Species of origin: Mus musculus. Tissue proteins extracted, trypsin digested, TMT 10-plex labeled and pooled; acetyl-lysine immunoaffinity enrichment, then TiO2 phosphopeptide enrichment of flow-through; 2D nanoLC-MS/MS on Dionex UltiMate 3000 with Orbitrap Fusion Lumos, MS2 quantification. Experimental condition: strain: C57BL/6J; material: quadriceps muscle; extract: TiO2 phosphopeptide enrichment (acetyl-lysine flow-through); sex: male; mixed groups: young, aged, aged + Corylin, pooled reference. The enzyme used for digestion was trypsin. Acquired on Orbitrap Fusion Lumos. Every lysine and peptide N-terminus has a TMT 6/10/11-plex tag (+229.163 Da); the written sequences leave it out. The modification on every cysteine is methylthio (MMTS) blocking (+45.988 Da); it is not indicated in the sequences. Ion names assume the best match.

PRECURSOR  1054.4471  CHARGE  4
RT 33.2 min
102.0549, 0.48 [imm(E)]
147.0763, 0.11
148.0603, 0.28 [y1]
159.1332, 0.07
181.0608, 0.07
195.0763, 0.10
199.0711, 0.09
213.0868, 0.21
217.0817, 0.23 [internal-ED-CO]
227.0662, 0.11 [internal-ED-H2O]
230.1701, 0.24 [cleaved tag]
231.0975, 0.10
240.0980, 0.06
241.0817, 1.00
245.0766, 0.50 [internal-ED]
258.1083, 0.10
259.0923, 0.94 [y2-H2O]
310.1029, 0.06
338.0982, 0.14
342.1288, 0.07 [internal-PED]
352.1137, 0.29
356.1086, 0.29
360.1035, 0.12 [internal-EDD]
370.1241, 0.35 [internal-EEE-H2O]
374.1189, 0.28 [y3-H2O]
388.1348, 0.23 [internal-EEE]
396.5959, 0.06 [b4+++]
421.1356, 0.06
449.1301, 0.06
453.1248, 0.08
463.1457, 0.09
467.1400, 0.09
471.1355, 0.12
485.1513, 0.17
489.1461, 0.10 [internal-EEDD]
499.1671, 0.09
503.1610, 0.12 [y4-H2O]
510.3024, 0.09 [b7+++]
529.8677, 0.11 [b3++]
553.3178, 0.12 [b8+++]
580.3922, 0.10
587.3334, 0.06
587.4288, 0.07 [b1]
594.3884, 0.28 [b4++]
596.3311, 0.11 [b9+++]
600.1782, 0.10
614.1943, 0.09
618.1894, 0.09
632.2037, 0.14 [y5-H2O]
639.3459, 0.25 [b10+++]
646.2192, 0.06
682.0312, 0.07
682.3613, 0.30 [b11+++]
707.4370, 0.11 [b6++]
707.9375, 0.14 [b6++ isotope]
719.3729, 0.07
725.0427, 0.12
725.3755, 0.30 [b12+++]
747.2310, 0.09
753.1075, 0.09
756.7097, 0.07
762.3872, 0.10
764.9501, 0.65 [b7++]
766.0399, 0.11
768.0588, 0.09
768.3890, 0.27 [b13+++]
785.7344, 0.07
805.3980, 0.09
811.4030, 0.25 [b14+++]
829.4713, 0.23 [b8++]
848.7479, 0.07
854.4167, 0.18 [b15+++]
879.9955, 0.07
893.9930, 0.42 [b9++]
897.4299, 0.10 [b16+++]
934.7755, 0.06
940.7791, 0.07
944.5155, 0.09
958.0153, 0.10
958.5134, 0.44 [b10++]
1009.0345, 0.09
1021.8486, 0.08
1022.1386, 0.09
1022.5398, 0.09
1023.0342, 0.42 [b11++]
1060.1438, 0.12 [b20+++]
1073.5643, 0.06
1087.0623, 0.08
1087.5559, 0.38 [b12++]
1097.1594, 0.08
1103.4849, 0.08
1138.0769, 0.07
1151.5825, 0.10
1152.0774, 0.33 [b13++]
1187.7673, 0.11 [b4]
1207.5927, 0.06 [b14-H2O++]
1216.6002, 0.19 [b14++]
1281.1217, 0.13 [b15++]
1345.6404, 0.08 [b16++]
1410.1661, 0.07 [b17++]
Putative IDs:
- KKNEPEDEEEEEEEEEEEDDEEEEEDEE | firm
Modifications: only the fixed ones | Monoisotopic mass: 4213.7446 Da | Intensity explained: 63% | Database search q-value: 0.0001 | Protein: High mobility group protein B2 (Hmgb2, P30681) | Position in protein: 183-210 | Taxon: Mus musculus | Observed mass: 4213.759 Da